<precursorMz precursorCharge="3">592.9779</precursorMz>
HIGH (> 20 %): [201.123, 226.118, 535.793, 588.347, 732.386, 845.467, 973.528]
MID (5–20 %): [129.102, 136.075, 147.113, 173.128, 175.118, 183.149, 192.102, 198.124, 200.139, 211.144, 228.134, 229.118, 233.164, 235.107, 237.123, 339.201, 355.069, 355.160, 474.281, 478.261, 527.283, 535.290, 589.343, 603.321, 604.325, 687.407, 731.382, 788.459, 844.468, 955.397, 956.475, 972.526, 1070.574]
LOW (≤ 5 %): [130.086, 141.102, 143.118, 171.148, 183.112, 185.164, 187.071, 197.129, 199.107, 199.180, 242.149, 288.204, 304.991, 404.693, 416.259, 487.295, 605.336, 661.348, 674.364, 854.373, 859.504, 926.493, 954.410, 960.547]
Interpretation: YTPEQIGEATVTALQR (confidence 90%)
Chemical formula: C77H125N21O27
Precursor error: +3.6 ppm
Intensity explained: 13%
Measured neutral mass: 1775.912 Da
Order not shown by the fragments: Y1-E8, L14-Q15
Matched peaks: y5 (588.347), y1 (175.118), imm. Y (136.075), y6 (687.407), a2 (237.123), y7 (788.459), y4 (487.295), y8 (859.504), y3 (416.259)

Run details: The enzyme used for digestion was trypsin. The measurements used Q Exactive HF-X as the mass spectrometer and HCD for fragmentation.